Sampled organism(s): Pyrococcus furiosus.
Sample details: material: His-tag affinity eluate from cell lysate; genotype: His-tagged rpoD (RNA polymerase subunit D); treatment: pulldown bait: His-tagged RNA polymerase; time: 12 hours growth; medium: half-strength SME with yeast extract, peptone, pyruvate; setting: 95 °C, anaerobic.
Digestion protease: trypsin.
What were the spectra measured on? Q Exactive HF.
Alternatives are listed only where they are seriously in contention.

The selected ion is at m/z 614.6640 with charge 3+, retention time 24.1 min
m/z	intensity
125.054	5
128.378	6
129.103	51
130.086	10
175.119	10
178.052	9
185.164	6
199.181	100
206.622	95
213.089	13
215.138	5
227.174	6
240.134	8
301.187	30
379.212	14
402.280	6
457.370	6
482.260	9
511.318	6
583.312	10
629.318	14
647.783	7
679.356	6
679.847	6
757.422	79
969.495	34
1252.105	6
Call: LIEEKLM(ox)PDPEEVRK
Reliability: 0.90
Mods: oxidation on M7; Precursor error: +5.3 ppm; Bonds covered: 5 of 14; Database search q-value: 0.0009; Measured neutral mass: 1840.970 Da
Matched peaks: 129.10: y1-H2O+; 130.09: y1-NH3+; 199.18: a2+; 227.17: b2+; 379.21: y6++; 402.28: y3+; 679.36: y11++; 757.42: y6+; 969.50: y8+